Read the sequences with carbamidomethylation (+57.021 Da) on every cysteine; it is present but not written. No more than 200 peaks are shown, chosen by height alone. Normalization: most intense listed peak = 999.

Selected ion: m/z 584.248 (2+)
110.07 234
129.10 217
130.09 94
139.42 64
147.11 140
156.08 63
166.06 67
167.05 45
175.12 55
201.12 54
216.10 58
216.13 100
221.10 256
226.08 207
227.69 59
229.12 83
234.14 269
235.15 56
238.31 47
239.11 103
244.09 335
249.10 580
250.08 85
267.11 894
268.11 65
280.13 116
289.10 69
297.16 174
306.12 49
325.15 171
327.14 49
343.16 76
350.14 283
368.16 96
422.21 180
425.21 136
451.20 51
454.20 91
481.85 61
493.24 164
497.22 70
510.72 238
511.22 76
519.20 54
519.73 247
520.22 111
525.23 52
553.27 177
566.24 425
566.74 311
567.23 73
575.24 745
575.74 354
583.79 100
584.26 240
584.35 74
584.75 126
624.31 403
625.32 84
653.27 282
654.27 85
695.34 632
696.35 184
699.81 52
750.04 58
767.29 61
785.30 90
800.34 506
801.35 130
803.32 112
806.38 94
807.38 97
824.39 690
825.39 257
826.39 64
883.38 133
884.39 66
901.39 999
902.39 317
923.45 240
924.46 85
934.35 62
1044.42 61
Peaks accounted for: 147.11 (y1), 234.14 (y2), 422.21 (y4), 493.24 (y5), 653.27 (y6), 327.14 (y6++), 800.34 (y7), 901.39 (y8), 451.20 (y8++), 519.73 (y9++), 267.11 (b2), 368.16 (b3), 803.32 (b7), 934.35 (b8), 129.10 (y1-H2O), 130.09 (y1-NH3), 216.13 (y2-H2O), 883.38 (y8-H2O), 510.72 (y9-H2O++), 249.10 (b2-H2O), 350.14 (b3-H2O), 497.22 (b4-H2O), 785.30 (b7-H2O), 239.11 (a2), 575.24 (precursor-H2O++), 289.10 (internal-CAG), 110.07 (imm H), 235.15 (y2 iso1), 268.11 (b2 iso1), 511.22 (y9-H2O++ iso1), 520.22 (y9++ iso1), 575.74 (precursor-H2O++ iso1), 654.27 (y6 iso1), 801.35 (y7 iso1), 902.39 (y8 iso1)
Sequence: EHTFCAGMSK (prob. 0.99)
Modifications: only the fixed ones
Elemental formula: C48H74N14O16S2
Taxon: Homo sapiens
Measured neutral mass: 1166.481 Da
Specificity: one end was not made by the enzyme
Order not shown by the fragments: none

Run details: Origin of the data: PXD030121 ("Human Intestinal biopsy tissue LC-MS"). Sample: Homo sapiens. The digesting enzyme was trypsin. Mass spectrometer: Orbitrap Exploris 480. Fragmentation method: HCD.